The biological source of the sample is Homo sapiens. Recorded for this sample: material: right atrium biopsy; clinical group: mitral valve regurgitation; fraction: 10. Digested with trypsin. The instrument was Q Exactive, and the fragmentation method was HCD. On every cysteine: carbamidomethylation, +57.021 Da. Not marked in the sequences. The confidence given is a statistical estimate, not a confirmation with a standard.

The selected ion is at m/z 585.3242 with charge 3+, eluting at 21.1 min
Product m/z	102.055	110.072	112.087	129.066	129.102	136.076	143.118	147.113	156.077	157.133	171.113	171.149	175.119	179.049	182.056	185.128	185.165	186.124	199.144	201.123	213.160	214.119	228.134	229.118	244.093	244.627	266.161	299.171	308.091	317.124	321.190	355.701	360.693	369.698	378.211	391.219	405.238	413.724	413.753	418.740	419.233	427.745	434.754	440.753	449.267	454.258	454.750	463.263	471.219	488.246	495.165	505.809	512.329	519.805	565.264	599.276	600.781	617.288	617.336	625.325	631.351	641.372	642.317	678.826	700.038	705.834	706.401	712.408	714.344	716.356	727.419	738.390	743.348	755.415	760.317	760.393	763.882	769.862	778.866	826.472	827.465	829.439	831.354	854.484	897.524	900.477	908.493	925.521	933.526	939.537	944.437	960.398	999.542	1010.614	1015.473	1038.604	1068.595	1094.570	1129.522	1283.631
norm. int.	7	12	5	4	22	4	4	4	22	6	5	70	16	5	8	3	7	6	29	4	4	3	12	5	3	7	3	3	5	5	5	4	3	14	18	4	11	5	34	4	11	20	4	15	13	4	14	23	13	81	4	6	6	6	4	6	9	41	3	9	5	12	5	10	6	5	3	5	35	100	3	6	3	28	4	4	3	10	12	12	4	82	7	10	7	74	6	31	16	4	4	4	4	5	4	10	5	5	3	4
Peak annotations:
716.356	y6
829.439	y7
488.246	y4
900.477	y8
617.288	y5
925.521	b9
755.415	b7
463.263	b9++
427.745	b8++
378.211	b7++
175.119	y1
369.698	b7-NH3++
454.750	b9-NH3++
471.219	y4-NH3
228.134	internal VGA
641.372	b6
419.233	b8-NH3++
854.484	b8
1038.604	b10
897.524	a9
185.165	internal IV-CO
244.627	y4++
102.055	immonium E
599.276	y5-H2O
738.390	b7-NH3
186.124	internal NV-CO
519.805	b10++
157.133	internal AI-CO
512.329	b5
908.493	b9-NH3
229.118	internal VE
1010.614	a10
171.113	internal VA
112.087	immonium R-NH3
321.190	b6++
418.740	b8-H2O++
201.123	internal VE-CO
454.258	b9-H2O++
999.542	y9
213.160	internal IV
143.118	internal VA-CO
129.066	internal GA
185.128	internal AI
214.119	internal NV
244.093	internal EN
727.419	a7
Proposed peptide: RKVGAENVAIVEPSER, confident
Bonds covered: 9 of 15 | Protein match: Sulfide:quinone oxidoreductase, mitochondrial (SQOR, Q9Y6N5) | Organism: Homo sapiens | Observed mass: 1752.951 Da | Order not shown by the fragments: R1-A5, P13-E15